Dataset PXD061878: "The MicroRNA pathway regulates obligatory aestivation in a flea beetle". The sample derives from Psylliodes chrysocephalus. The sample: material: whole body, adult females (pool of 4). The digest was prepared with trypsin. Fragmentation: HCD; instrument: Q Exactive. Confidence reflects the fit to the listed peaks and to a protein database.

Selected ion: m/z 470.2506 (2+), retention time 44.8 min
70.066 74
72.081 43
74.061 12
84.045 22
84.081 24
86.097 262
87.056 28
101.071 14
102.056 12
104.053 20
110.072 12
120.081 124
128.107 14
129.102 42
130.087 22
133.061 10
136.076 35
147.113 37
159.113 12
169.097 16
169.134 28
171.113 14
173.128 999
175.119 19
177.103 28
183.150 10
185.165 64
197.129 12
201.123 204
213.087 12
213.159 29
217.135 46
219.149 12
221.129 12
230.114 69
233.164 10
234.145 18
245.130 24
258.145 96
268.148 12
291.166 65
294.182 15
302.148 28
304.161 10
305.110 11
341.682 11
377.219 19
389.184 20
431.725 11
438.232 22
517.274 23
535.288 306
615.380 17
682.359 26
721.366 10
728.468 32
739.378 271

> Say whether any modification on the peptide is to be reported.
No modification to report.

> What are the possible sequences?
1) SLGFPFGSK (prob. 0.99)

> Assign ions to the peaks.
y1 = 147.113, y2 = 234.145, y3 = 291.166, y4 = 438.232, y5 = 535.288, y5(2+) = 268.148, y6 = 682.359, y6(2+) = 341.682, y7 = 739.378, b2 = 201.123, b3 = 258.145, y1-H2O = 129.102, y1-NH3 = 130.087, y5-H2O = 517.274, y7-H2O = 721.366, a2 = 173.128, internal LG = 171.113, internal FP-CO = 217.135, internal FP = 245.130, internal GFP = 302.148, internal PFGS = 389.184, imm P = 70.066, imm K-NH3 = 84.081, imm L/I = 86.097, imm F = 120.081

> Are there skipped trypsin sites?
No missed sites.